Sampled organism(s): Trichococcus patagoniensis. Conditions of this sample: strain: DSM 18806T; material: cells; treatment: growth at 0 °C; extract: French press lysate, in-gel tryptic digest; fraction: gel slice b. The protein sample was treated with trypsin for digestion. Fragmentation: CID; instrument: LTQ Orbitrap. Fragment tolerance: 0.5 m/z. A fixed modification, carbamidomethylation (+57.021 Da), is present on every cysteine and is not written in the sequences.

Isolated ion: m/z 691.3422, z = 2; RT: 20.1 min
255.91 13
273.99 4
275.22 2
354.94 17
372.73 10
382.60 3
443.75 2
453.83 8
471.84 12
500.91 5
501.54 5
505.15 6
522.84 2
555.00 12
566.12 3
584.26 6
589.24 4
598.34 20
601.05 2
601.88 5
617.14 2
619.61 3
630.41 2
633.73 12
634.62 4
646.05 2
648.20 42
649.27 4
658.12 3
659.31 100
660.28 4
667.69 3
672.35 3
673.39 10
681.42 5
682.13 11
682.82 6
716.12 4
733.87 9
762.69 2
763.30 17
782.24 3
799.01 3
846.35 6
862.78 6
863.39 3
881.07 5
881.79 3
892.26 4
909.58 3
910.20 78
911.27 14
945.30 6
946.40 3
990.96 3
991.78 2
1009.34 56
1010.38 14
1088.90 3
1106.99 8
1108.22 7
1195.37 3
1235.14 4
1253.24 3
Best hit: DASVVFDM[Oxidation]PEKK - 99%
PTMs: oxidation on M8
Formula: C60H96N14O21S
Calculated mass: 1380.6595 Da
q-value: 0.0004
Neutral mass: 1380.670 Da
Order not fixed by the main ion series: P9-K11
Peak identities:
910.20 y7
1009.34 y8
648.20 y5
598.34 y10(2+)
763.30 y6
354.94 b4-18
911.27 y7 13C
1010.38 y8 13C
255.91 b3-18
471.84 b5
633.73 y11(2+)
555.00 y9(2+)
682.13 parent-18(2+)
372.73 b4
733.87 b7
453.83 b5-18
500.91 y4
881.07 b8
649.27 y5 13C
1235.14 b11
892.26 y7-18
716.12 b7-18
1195.37 y10
601.05 b6-18